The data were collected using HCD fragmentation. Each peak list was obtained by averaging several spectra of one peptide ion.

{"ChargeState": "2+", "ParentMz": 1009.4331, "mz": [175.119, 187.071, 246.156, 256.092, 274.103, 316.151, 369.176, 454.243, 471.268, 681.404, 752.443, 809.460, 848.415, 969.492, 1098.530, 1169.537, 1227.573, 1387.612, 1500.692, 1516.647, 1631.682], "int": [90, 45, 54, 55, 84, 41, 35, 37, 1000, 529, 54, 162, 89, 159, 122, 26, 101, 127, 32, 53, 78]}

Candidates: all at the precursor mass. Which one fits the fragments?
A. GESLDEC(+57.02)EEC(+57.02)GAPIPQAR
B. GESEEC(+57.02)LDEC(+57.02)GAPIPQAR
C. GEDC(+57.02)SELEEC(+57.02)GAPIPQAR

GESLDEC(+57.02)EEC(+57.02)GAPIPQAR, choice A.

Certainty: confident, 99%
Fragment annotation:
  471.268 y4
  681.404 y6
  809.460 y8
  969.492 y9
  1387.612 y12
  1098.530 y10
  1227.573 y11
  175.119 y1
  274.103 b3
  1631.682 y14
  256.092 b3-H2O
  246.156 y2
  752.443 y7
  1516.647 y13
  187.071 b2
  316.151 int. SLD
  454.243 y4-NH3
  369.176 b4-H2O